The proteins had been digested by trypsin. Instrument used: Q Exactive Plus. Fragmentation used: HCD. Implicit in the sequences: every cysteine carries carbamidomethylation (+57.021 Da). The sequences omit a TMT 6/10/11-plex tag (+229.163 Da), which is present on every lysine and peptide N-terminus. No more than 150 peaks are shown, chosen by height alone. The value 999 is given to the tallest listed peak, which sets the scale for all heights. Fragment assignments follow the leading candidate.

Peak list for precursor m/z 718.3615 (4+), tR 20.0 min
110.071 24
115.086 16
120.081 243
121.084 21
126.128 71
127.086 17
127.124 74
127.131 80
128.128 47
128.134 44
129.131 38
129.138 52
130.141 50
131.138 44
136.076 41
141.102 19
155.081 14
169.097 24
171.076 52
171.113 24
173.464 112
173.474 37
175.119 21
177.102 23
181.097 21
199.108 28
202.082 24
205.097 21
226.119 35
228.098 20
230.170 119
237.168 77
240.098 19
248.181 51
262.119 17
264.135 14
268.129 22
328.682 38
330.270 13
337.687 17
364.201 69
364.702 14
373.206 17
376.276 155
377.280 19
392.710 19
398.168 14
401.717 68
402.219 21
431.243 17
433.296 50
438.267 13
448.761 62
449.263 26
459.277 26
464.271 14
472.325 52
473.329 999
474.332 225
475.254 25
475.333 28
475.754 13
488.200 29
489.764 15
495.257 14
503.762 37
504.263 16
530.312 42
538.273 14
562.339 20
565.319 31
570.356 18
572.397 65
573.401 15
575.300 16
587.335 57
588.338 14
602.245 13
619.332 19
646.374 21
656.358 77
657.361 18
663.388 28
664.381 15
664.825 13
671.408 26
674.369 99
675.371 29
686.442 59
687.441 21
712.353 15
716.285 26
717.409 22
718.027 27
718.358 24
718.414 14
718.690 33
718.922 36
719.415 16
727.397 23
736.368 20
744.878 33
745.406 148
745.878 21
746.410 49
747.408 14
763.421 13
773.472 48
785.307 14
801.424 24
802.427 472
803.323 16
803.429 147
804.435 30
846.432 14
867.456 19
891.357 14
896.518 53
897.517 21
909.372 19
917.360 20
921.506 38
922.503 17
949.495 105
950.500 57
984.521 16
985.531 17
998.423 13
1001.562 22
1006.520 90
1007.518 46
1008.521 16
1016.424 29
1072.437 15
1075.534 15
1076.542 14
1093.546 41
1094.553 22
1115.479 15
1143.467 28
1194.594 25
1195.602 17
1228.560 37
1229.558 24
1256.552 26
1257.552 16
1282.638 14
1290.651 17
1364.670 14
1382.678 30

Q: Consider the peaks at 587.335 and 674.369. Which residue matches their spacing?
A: The interval measures 87.034 and matches serine (S), residue mass 87.032.

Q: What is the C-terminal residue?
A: K (lysine).

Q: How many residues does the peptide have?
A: 26 amino acid residues.

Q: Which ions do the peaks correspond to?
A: 376.276 y1 +K | 473.329 y2 +P | 237.168 y2(2+) | 572.397 y3 +V | 686.442 y4 +N | 773.472 y5 +S | 1001.562 y7 +NN | 1290.651 y10 +SSD | 744.878 y12(2+) +PT | 459.277 b3 +AGT | 530.312 b4 +A | 587.335 b5 +G | 674.369 b6 +S | 745.406 b7 +A | 802.427 b8 +G | 949.495 b9 +F | 1006.520 b10 +G | 1093.546 b11 +S | 1194.594 b12 +T | 1382.678 b14 +ST | 736.368 y12-17(2+) | 656.358 b6-18 | 727.397 b7-18 | 1075.534 b11-18 | 1364.670 b14-18 | 646.374 a6 | 717.409 a7 | 921.506 a9 | 718.358 parent(4+) | 171.113 int. TP-28 | 177.102 int. GF-28 | 181.097 int. TP-18 | 199.108 int. TP | 202.082 int. NS | 205.097 int. GF | 262.119 int. GFG | 488.200 int. PTSSD | 602.245 int. PTSSDN | 120.081 imm F | 230.170 cleaved tag | 126.128 tag reporter | 127.124 tag reporter | 127.131 tag reporter | 128.128 tag reporter | 128.134 tag reporter | 129.131 tag reporter | 129.138 tag reporter | 130.141 tag reporter | 131.138 tag reporter | 121.084 imm F isotope | 377.280 y1 isotope | 474.332 y2 isotope | 475.333 y2 2nd isotope | 573.401 y3 isotope | 588.338 b5 isotope | 657.361 b6-18 isotope | 675.371 b6 isotope | 687.441 y4 isotope | 718.414 a7 isotope | 746.410 b7 isotope | 747.408 b7 2nd isotope | 803.429 b8 isotope | 804.435 b8 2nd isotope | 922.503 a9 isotope | 950.500 b9 isotope | 1007.518 b10 isotope | 1008.521 b10 2nd isotope | 1076.542 b11-18 isotope | 1094.553 b11 isotope | 1195.602 b12 isotope

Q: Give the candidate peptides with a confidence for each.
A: AGTAGSAGFGSTSTPTSSDNNSNVPK - 99%